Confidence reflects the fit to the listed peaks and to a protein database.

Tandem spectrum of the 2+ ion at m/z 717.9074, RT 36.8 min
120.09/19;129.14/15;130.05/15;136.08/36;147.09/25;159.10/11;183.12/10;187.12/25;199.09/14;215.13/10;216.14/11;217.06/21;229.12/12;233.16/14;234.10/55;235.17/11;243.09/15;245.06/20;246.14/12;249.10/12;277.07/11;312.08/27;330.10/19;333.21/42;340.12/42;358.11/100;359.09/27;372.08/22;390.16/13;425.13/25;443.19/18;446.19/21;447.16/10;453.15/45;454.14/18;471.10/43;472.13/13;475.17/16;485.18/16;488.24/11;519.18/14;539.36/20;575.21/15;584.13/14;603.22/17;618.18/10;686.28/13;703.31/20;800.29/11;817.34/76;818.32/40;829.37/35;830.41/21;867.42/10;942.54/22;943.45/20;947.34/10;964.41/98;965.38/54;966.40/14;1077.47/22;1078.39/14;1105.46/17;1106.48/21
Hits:
  ESIYLLLDEIVK (very high)
PTMs: none
Chemical formula: C67H111N13O21
Precursor error: -1.0 ppm
Explained intensity: 22%
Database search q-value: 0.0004
Taxon: Drosophila melanogaster
Observed mass: 1433.800 Da
Order taken from the database: E1-S2, E9-I10
Ion assignments:
- immonium Y, 136.08
- y7, 829.37
- b3-H2O, 312.08
- y1, 147.09
- y8, 942.54
- y7 iso1, 830.41
- b2, 217.06
- b3, 330.10
- y9, 1105.46
- y5, 603.22
- b4-H2O, 475.17
- y1-H2O, 129.14
- b2-H2O, 199.09
- y2-NH3, 229.12
- y2, 246.14
- y4, 488.24
- b8, 947.34

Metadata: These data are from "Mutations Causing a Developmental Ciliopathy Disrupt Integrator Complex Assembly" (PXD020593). Species in the dataset: Drosophila melanogaster and Homo sapiens. The sample: strain: S2. Enzymatic digestion was performed using trypsin. The experiment used Orbitrap Fusion as its mass spectrometer. Low-resolution MS/MS; allow 0.5 m/z on fragment masses.